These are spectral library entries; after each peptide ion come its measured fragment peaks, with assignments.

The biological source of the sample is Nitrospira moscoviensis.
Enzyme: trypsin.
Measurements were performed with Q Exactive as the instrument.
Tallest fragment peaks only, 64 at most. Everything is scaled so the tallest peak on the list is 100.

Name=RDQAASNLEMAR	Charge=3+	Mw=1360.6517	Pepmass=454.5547
mass	Intensity (%)	label
803.363	20	y7-NH3+
775.366	12
743.336	52	b7+
733.354	16	y6+
725.322	12	b7-H2O+
716.341	21	y6-NH3+
715.343	21	y6-H2O+
660.339	14
657.350	20
643.318	17
629.298	17	b6+
619.319	37	y5+
611.283	16	b6-H2O+
592.154	24
544.268	19
542.267	46	b5+
532.285	75
520.169	11
514.272	27	a5+
506.236	93	y4+
488.227	20	y4-H2O+
477.124	15
471.229	98	b4+
449.131	24
443.234	29	a4+
400.191	58	b3+
397.198	12
377.195	91	y3+
372.226	49
321.669	19
315.201	40
272.169	31
272.135	22	b2+
270.144	13
255.144	22
251.101	22
247.073	17
246.155	27	y2+
229.128	19	y2-NH3+
226.118	20
223.107	100
218.149	13
204.134	24
202.082	14	int SN
200.138	12
187.107	36
178.053	14
175.118	83	y1+
169.096	13
169.059	13
158.092	21	y1-NH3+
147.112	42
141.102	13
141.065	17
136.075	44
130.086	34
129.102	52
128.107	23
120.081	13
115.086	14
112.087	15	Imm-R-NH3
104.053	62	Imm-M
102.055	19	Imm-E
101.071	46	Imm-Q
$$$$
Est. probability: 99%

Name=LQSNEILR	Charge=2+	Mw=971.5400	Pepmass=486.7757
mass	Intensity (%)	label
859.454	3	y7+
842.436	7	y7-NH3+
830.429	9
761.370	3
731.400	36	y6+
701.391	15
659.285	2
644.371	5	y5+
586.364	17
536.763	3
536.263	3
473.281	26
421.227	7	y7-H2O++
416.259	4
401.284	5	y3+
387.149	3
342.148	11
331.123	7	int SNE
316.112	4
312.137	3
303.176	6
288.202	8	y2+
286.149	4
274.186	3
272.123	2
271.175	4	y2-NH3+
245.075	4
242.148	10	b2+
227.065	3
225.122	8	b2-NH3+
208.095	4
201.123	3
201.086	3
187.071	2
185.164	4
175.118	31	y1+
173.092	4
171.112	6
169.096	2
159.076	3
158.091	4	y1-NH3+
153.101	3
147.112	3
143.117	4
143.081	28
141.102	3
141.065	3
131.117	26
129.102	6
120.081	3
116.071	2
115.086	33
112.087	4	Imm-R-NH3
112.075	4
110.071	5
102.055	10	Imm-E
101.071	5	Imm-Q
86.097	100	Imm-L/I
84.081	5
84.045	7	Imm-E-H2O
74.061	6
72.081	9
71.967	6
70.066	25
$$$$
Est. probability: 99%